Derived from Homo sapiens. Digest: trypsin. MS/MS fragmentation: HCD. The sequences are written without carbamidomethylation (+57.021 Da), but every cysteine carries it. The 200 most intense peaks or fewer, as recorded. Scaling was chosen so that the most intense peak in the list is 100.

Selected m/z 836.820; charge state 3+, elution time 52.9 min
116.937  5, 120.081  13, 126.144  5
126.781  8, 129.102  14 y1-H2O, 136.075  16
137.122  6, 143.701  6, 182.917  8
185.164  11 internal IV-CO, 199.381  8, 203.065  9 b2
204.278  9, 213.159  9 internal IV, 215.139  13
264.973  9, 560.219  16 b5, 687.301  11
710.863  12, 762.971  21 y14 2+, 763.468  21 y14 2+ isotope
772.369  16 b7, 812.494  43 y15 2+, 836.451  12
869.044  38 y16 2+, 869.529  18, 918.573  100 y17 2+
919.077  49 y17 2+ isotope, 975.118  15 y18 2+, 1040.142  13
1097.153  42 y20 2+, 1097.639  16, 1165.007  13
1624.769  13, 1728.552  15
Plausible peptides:
* SDIDEIVLVGGSTRIPKIQQLVK, 90%
Mods: none
Calculated monoisotopic mass: 2507.4323 Da
Organism: Homo sapiens
Neutral mass: 2507.438 Da